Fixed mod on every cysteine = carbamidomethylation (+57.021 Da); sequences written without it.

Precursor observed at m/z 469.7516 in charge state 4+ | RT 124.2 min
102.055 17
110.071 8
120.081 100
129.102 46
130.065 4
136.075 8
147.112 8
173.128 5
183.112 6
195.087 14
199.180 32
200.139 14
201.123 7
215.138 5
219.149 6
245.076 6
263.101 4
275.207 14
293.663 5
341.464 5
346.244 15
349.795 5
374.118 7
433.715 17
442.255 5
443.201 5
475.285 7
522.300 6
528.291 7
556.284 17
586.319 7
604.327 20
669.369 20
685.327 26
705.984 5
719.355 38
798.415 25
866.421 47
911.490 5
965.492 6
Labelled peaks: 147.112 y_1 +K, 275.207 y_2 +K, 346.244 y_3 +A, 475.285 y_4 +E, 604.327 y_5 +E, 719.355 y_6 +D, 866.421 y_7 +F, 433.715 y_7 2+, 965.492 y_8 +V, 522.300 b_5, 669.369 b_6 +F, 911.490 b_8 +IE, 129.102 y_1-H2O, 586.319 y_5-H2O, 293.663 y_5-H2O 2+, 199.180 a_2, 195.087 int(GH), 200.139 int(AK), 245.076 int(DE), 263.101 int(FD), 374.118 int(DEE), 443.201 int(GHTF), 102.055 imm(E), 110.071 imm(H), 120.081 imm(F)
Sequences that fit:
  IIGHTFIEVFDEEAKK	0.99
Theoretical neutral mass: 1874.9778 Da; Matched intensity: 77%; Backbone bonds with an ion: 10 of 15; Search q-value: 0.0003; Measured neutral mass: 1874.977 Da

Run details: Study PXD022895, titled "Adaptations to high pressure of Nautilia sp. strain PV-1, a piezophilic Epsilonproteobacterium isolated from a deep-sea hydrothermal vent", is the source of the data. Sample organism: Nautilia sp. PV-1. Sample details: strain: PV-1; material: cells; genome: NZ_CP026530. Cleavage enzyme: trypsin. MS used: Q Exactive HF.